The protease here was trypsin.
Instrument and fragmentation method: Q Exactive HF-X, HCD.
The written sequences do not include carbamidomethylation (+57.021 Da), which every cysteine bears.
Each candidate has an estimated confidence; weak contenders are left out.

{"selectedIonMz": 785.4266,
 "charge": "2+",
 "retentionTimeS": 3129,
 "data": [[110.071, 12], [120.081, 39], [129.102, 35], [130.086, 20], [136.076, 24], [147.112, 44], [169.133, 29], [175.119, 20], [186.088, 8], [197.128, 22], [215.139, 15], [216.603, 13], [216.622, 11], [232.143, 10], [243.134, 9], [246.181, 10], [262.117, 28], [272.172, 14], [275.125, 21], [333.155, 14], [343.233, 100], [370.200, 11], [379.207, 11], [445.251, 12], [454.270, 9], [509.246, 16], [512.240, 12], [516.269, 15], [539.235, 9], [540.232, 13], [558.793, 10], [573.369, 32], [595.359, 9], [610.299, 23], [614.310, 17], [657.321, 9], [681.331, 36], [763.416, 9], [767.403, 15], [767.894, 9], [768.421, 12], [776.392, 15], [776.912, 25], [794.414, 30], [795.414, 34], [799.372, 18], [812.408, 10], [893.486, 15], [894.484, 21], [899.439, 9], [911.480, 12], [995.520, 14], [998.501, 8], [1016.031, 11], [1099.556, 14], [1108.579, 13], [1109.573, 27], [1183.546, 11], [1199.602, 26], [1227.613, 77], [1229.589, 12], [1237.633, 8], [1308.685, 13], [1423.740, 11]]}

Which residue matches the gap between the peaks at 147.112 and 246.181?
The two peaks differ by 99.069; this matches valine (V), residue mass 99.068.

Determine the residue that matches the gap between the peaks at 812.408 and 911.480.
Measured gap 99.072 versus residue mass 99.068: a match to valine (V).

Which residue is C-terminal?
Lysine [K].

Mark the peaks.
147.11 (y1 +K) | 246.18 (y2 +V) | 343.23 (y3 +P) | 197.13 (b2 +PV) | 595.36 (b5 +RIE) | 812.41 (b7 +GC) | 911.48 (b8 +V) | 998.50 (b9 +S) | 1099.56 (b10 +T) | 1227.61 (b11 +Q) | 614.31 (b11 2+) | 1423.74 (b13 +PV) | 129.10 (y1-H2O) | 130.09 (y1-NH3) | 454.27 (y4-NH3) | 1199.60 (y11-H2O) | 169.13 (a2) | 776.91 (precursor-NH3 2+)

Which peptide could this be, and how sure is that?
1) PVRIEGCVSTQPVK (99%)

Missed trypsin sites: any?
The chain stayed uncut after R3, which makes 1.

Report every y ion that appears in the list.
y1, y2 and y3.

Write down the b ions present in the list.
b2, b5, b7, b8, b9, b10, b11 and b13.

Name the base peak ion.
The ion y3 accounts for m/z 343.233: the last 3 residues (PVK), charge 1+.